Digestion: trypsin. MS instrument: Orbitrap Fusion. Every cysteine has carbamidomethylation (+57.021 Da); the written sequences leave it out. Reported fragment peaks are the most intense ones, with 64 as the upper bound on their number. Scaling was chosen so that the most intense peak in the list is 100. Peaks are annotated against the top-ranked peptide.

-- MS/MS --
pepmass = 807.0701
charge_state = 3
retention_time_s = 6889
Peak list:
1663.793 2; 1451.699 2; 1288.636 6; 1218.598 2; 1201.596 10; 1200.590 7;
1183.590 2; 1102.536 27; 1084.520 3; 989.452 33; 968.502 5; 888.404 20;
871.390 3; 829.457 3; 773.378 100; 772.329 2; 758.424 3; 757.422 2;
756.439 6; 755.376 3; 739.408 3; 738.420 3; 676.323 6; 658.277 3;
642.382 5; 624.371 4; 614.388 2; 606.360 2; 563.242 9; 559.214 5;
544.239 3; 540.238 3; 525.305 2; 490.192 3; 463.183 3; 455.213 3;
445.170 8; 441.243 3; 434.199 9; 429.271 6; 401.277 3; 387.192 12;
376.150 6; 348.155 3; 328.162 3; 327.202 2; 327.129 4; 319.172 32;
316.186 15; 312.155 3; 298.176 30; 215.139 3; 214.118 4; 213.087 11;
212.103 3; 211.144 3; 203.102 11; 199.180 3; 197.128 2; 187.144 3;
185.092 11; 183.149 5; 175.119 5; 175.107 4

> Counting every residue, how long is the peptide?
Length: 23 residues.

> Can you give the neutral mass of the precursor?
Take the m/z, subtract 1.00728, multiply what remains by 3, and you get 2418.188 Da.

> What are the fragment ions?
{"y1 +R": 175.119, "y3 +GS": 319.172, "y4 +D": 434.199, "y5 +E": 563.242, "y6 +L": 676.323, "y7 +P": 773.378, "y7++": 387.192, "y8 +D": 888.404, "y9 +T": 989.452, "y10 +L": 1102.536, "y11 +V": 1201.596, "y12 +S": 1288.636, "y13 +Y": 1451.699, "y15 +PD": 1663.793, "b2 +TT": 203.102, "b3 +I": 316.186, "b4 +I": 429.271, "b7 +GGV": 642.382, "b10 +NPD": 968.502, "b12 +YS": 1218.598, "y10-H2O": 1084.520, "y11-H2O": 1183.590, "b2-H2O": 185.092, "b3-H2O": 298.176, "b6-H2O": 525.305, "b7-H2O": 624.371, "b8-H2O": 738.420, "b12-H2O": 1200.590, "a2": 175.107, "a4": 401.277, "a7": 614.388, "internal PL-CO": 183.149, "internal TI-CO": 187.144, "internal TI-H2O": 197.128, "internal PL": 211.144, "internal NP": 212.103, "internal PD": 213.087, "internal VN": 214.118, "internal TI": 215.139, "internal NPD": 327.129, "internal IGGV": 327.202, "internal GGVN": 328.162, "internal PDY": 376.150, "internal DPLE": 455.213, "internal PDYS": 463.183, "internal NPDY": 490.192}

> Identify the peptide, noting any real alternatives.
TTIIGGVNPDYSVLTDPLEDGSR (99%)

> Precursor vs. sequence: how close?
m/z calculated: 807.0711. Resulting error: -1.2 ppm.

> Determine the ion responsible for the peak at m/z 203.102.
The peak at m/z 203.102 belongs to b2, i.e. the first 2 residues (TT), charge 1+.

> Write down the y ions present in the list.
y1, y3, y4, y5, y6, y7, y8, y9, y10, y11, y12, y13 and y15.